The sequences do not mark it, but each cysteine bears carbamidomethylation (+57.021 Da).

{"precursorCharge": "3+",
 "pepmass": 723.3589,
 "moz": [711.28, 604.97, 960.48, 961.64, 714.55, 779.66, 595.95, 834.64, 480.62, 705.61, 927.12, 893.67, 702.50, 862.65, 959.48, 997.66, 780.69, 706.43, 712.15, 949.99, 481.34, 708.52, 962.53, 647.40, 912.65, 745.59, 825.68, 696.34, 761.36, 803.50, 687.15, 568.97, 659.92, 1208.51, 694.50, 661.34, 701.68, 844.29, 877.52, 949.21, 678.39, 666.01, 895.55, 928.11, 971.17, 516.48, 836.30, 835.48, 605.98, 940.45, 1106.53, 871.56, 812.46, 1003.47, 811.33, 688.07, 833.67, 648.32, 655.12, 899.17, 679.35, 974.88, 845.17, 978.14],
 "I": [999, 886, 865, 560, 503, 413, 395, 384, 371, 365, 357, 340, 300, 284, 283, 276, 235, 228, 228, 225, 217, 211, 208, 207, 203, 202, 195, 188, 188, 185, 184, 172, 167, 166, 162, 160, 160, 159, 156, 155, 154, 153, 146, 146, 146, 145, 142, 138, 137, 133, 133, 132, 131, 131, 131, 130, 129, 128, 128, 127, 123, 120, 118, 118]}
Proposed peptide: QEIFETFQNAPFEEIVAR 0.90
PTMs: none
Precursor error: -1.7 ppm
Intensity explained: 33%
Bond coverage: 7 of 17
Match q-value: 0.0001
Order not fixed by the main ion series: Q1-E5, Q8-N9, P11-I15, V16-A17
Peak labels:
- y8, 960.48
- y9++, 516.48
- y12++, 711.28
- y13++, 761.36
- b5, 647.40
- b7, 895.55
- b10, 1208.51
- b10++, 604.97
- b15++, 912.65
- b17++, 997.66
- b10-H2O++, 595.95
- y8 isotope, 961.64

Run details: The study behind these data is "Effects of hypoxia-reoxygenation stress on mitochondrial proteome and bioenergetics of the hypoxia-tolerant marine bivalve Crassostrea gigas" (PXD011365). Sample source (organism): Magallana gigas. The sample: material: gill mitochondria; extract: phosphoprotein-enriched mitochondrial proteins. Digestion was done with trypsin. Expect fragment mass errors of up to 0.5 m/z.